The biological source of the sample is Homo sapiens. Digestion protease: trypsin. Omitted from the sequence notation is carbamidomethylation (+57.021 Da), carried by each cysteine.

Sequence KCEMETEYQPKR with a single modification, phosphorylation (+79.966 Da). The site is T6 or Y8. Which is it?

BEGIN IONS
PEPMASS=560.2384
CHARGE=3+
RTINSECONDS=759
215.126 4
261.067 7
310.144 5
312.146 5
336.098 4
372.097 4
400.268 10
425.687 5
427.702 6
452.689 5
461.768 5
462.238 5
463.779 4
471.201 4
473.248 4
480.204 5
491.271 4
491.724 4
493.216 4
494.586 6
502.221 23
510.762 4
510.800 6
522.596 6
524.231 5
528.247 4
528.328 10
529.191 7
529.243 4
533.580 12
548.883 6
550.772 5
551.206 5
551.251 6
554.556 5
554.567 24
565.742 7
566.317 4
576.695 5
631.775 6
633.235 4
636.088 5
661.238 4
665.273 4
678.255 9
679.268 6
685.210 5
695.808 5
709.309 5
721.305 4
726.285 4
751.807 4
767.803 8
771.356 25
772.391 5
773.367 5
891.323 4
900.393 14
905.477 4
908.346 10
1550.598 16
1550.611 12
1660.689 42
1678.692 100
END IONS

The site turns out to be Y8: KCEMETEY[+79.9663]QPKR. It is Y8, and not T6, that fits y5+ at 771.356, y6+ at 900.393 and b7+ at 908.346.

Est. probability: 99%
Fragment annotation: 400.27 = y3+; 528.33 = y4+; 771.36 = y5+; 900.39 = y6+; 565.74 = y8++; 1550.60 = y11+; 678.26 = b5+; 908.35 = b7+; 661.24 = b5-NH3+; 891.32 = b7-NH3+; 554.56 = p-NH3+++; 1678.69 = p+